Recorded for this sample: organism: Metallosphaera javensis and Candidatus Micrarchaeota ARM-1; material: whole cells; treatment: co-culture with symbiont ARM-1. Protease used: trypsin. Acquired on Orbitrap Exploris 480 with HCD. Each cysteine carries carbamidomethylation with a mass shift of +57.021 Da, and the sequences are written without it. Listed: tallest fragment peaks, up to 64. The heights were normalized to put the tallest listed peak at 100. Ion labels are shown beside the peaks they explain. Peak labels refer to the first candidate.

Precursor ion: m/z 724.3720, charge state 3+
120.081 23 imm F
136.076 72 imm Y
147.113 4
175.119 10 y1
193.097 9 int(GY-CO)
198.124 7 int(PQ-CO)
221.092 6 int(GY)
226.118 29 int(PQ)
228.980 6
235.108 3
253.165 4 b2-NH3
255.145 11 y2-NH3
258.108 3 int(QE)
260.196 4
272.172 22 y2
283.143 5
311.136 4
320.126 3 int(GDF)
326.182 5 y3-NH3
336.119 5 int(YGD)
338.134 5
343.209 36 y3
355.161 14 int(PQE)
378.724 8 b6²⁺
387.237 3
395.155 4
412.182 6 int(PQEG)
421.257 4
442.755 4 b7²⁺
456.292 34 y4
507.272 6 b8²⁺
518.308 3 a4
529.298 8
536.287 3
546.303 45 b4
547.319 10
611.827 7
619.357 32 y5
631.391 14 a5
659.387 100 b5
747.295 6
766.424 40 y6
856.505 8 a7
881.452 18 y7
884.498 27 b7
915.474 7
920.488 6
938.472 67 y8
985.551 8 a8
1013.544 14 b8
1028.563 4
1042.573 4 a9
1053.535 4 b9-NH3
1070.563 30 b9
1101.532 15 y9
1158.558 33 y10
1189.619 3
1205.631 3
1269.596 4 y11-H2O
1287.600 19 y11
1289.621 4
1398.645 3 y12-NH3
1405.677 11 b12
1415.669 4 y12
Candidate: LRFELPQEGYGDFYIAPR
Certainty: secure, 99%
Error: +4.3 ppm
Cleavages seen: 14 of 17